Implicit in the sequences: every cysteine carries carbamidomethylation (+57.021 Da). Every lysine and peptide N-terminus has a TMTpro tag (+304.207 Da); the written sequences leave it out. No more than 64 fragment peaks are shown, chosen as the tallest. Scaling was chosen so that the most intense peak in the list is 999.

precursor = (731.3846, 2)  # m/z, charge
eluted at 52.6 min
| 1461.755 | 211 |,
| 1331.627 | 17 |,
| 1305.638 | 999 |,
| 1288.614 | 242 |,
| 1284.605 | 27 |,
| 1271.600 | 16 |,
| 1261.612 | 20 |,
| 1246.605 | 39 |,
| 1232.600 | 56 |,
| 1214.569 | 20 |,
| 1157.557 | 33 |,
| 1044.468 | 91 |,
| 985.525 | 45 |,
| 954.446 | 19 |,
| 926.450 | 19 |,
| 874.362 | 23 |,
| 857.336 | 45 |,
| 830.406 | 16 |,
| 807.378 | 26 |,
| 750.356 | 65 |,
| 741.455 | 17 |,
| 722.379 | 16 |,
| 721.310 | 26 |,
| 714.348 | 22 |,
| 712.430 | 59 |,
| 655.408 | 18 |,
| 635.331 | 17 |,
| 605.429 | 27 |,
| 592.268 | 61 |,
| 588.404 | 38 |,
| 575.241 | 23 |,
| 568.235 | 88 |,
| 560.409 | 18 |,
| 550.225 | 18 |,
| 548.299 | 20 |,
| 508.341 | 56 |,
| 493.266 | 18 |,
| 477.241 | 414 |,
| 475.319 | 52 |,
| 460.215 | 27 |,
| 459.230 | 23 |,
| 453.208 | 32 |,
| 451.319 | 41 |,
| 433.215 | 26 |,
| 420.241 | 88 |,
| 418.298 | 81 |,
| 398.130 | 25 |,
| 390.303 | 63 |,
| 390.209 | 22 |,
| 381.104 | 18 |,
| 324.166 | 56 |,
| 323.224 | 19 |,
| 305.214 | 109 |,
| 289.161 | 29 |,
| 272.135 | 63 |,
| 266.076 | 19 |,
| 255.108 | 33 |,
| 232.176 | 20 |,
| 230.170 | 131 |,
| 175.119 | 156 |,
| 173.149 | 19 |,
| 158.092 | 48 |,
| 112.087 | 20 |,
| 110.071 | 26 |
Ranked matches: {"LGIH(ox)EDSTNR": "90%"}
Modifications: oxidation on H4
Elemental formula: C54[13C]7H101N17[15N]2O22
Mass error: +0.2 ppm
Matched intensity: 44%
Bonds covered: 9 of 9
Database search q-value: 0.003
Protein's organism: Mus musculus
Neutral mass: 1460.755 Da
Stretches of unproven order: none
Assignments:
| 1461.755 | 211 | = p,
| 1331.627 | 17 | = ?,
| 1305.638 | 999 | = ?,
| 1288.614 | 242 | = ?,
| 1284.605 | 27 | = ?,
| 1271.600 | 16 | = ?,
| 1261.612 | 20 | = ?,
| 1246.605 | 39 | = ?,
| 1232.600 | 56 | = ?,
| 1214.569 | 20 | = ?,
| 1157.557 | 33 | = ?,
| 1044.468 | 91 | = y9,
| 985.525 | 45 | = b6,
| 954.446 | 19 | = ?,
| 926.450 | 19 | = ?,
| 874.362 | 23 | = y7,
| 857.336 | 45 | = y7-NH3,
| 830.406 | 16 | = ?,
| 807.378 | 26 | = ?,
| 750.356 | 65 | = ?,
| 741.455 | 17 | = b4,
| 722.379 | 16 | = p-H2O++,
| 721.310 | 26 | = y6,
| 714.348 | 22 | = ?,
| 712.430 | 59 | = ?,
| 655.408 | 18 | = ?,
| 635.331 | 17 | = ?,
| 605.429 | 27 | = ?,
| 592.268 | 61 | = y5,
| 588.404 | 38 | = b3,
| 575.241 | 23 | = y5-NH3,
| 568.235 | 88 | = ?,
| 560.409 | 18 | = a3,
| 550.225 | 18 | = ?,
| 548.299 | 20 | = ?,
| 508.341 | 56 | = ?,
| 493.266 | 18 | = b6++,
| 477.241 | 414 | = y4,
| 475.319 | 52 | = b2,
| 460.215 | 27 | = y4-NH3,
| 459.230 | 23 | = y4-H2O,
| 453.208 | 32 | = int(GIH(ox)E),
| 451.319 | 41 | = ?,
| 433.215 | 26 | = ?,
| 420.241 | 88 | = ?,
| 418.298 | 81 | = b1,
| 398.130 | 25 | = int(H(ox)ED),
| 390.303 | 63 | = a1,
| 390.209 | 22 | = y3,
| 381.104 | 18 | = ?,
| 324.166 | 56 | = int(GIH(ox)),
| 323.224 | 19 | = ?,
| 305.214 | 109 | = cleaved tag,
| 289.161 | 29 | = y2,
| 272.135 | 63 | = y2-NH3,
| 266.076 | 19 | = ?,
| 255.108 | 33 | = ?,
| 232.176 | 20 | = ?,
| 230.170 | 131 | = ?,
| 175.119 | 156 | = y1,
| 173.149 | 19 | = ?,
| 158.092 | 48 | = y1-NH3,
| 112.087 | 20 | = imm R-NH3,
| 110.071 | 26 | = imm H

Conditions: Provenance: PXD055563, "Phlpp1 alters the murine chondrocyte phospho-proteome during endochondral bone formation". Organism: Mus musculus. Experimental condition: material: chondrocytes; extract: total protein (unenriched); fraction: 10. Proteolytic enzyme: trypsin. Note that the instrument was Orbitrap Fusion Lumos.